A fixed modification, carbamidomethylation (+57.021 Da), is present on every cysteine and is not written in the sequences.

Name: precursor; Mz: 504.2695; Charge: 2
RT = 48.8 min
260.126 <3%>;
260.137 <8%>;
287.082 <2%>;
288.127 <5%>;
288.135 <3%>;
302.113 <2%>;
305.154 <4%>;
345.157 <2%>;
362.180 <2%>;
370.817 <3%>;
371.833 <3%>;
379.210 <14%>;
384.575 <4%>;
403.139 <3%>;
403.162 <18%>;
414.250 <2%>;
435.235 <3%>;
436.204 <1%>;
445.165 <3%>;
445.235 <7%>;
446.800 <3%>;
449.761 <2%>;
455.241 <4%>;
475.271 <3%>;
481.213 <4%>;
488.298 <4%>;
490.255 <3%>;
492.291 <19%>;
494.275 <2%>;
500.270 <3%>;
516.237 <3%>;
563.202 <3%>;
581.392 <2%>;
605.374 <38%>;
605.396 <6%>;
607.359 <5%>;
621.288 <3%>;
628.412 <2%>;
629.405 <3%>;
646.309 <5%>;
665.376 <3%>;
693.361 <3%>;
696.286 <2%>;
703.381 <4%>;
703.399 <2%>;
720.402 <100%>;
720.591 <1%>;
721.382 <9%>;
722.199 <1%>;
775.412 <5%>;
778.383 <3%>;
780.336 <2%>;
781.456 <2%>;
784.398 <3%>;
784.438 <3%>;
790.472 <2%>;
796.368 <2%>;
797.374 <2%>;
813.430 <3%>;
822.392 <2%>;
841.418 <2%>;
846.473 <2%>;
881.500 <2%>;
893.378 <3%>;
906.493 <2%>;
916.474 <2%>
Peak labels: 260.137 = a2, 288.135 = b2, 302.113 = internal-WD, 362.180 = y3-NH3, 379.210 = y3, 403.162 = b3, 445.235 = y7-NH3 2+, 475.271 = y4-NH3, 492.291 = y4, 516.237 = b4, 605.374 = y5, 703.381 = y6-NH3, 720.402 = y6, 906.493 = y7
Putative IDs:
1. TWDILGFR (prob. 0.99)
Calculated mass: 1006.5236 Da
Error: +0.8 ppm
Matched intensity: 59%
Backbone bonds with an ion: 5 of 7
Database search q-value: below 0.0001
Protein match: biotin--[biotin carboxyl-carrier protein] ligase (CCNA_02014, A0A0H3C9M0)
Order not shown by the fragments: G6-R8

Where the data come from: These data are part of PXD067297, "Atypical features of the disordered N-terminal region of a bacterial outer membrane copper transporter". The sample was prepared from Caulobacter vibrioides NA1000. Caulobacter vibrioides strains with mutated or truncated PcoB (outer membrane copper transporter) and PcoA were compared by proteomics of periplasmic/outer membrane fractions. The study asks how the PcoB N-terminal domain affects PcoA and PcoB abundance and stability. The sample: strain: NA1000; medium: PYE. The digesting enzyme was trypsin. Instrument | timsTOF Pro.